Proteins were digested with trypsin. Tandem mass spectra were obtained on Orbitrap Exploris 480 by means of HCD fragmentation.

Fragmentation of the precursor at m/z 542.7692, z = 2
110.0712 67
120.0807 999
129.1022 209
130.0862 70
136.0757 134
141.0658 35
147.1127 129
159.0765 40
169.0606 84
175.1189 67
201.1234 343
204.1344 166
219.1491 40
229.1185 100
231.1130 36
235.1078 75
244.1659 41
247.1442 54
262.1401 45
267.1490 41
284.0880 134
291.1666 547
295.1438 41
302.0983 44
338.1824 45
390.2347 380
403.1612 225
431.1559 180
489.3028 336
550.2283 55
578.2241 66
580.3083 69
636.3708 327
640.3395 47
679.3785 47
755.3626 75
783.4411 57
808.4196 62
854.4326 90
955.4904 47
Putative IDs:
#1 EGDFFVVSGK, probability 0.99
Precursor mass error: +0.2 ppm | Share of listed intensity explained: 71% | Cleavages seen: 8 of 9 | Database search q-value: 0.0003
Peak annotations:
110.0712 67 ?
120.0807 999 immonium F
129.1022 209 y1-H2O+
130.0862 70 y1-NH3+
136.0757 134 ?
141.0658 35 ?
147.1127 129 y1+
159.0765 40 a2+
169.0606 84 b2-H2O+
175.1189 67 ?
201.1234 343 ?
204.1344 166 y2+
219.1491 40 int. FV-CO
229.1185 100 ?
231.1130 36 ?
235.1078 75 ?
244.1659 41 ?
247.1442 54 int. FV
262.1401 45 ?
267.1490 41 int. FF-CO
284.0880 134 b3-H2O+
291.1666 547 y3+
295.1438 41 int. FF
302.0983 44 b3+
338.1824 45 ?
390.2347 380 y4+
403.1612 225 ?
431.1559 180 b4-H2O+
489.3028 336 y5+
550.2283 55 ?
578.2241 66 b5-H2O+
580.3083 69 ?
636.3708 327 y6+
640.3395 47 ?
679.3785 47 ?
755.3626 75 ?
783.4411 57 y7+
808.4196 62 ?
854.4326 90 ?
955.4904 47 y9+